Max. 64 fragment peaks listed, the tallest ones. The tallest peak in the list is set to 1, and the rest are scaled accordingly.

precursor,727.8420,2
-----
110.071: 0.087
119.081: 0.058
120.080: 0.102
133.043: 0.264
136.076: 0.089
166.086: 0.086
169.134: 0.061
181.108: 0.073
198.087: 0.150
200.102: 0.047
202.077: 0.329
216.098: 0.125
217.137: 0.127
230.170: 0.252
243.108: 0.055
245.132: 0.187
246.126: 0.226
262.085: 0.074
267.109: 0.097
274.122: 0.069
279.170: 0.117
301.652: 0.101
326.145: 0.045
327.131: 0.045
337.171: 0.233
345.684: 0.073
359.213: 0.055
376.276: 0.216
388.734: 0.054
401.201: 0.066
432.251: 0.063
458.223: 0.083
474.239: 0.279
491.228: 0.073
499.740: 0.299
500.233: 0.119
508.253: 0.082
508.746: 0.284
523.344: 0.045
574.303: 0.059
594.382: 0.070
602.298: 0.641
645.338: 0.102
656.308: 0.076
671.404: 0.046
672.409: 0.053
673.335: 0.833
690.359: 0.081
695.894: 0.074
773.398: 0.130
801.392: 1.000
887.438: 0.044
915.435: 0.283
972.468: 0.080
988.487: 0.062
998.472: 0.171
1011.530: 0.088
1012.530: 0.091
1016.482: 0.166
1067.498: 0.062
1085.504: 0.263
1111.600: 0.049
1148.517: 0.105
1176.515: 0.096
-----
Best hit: [TMT6plex]-EDQAQNTC[Carbamidomethyl]IF
Match confidence: 99%
PTMs: a TMT 6/10/11-plex tag on the N-terminus and carbamidomethylation on C8; Elemental formula: C58[13C]4H96N15[15N]O22S; Calculated monoisotopic mass: 1453.6710 Da; Precursor error: -1.1 ppm; Cleavages seen: 9 of 9; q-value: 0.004; Measured neutral mass: 1453.669 Da; Cleavage: one end was not made by the enzyme; Order not fixed by the main ion series: none
Assigned peaks:
ion	m/z
immonium F	120.08
immonium C(cam)	133.04
y1+	166.09
internal-NT-H2O	198.09
internal-QA	200.10
internal-NT	216.10
cleaved tag	230.17
internal-QN	243.11
internal-C[Carbamidomethyl]I-CO	246.13
internal-TC[Carbamidomethyl]	262.09
internal-C[Carbamidomethyl]I	274.12
y2+	279.17
b1+	359.21
b2+	474.24
a3+	574.30
b3+	602.30
a4+	645.34
b4-NH3+	656.31
b4+	673.34
a5+	773.40
b5+	801.39
a6+	887.44
b6+	915.44
a7+	988.49
b7-H2O+	998.47
b7+	1016.48
a8+	1148.52
b8+	1176.52

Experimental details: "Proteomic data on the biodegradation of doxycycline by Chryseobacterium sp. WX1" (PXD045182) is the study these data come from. Origin (species): Chryseobacterium sp. P567. Conditions of this sample: strain: WX1; material: cells; time: 24 h; medium: doxycycline degradation medium. Protein digestion was performed with trypsin. Run on Orbitrap Exploris 480, fragmented with HCD.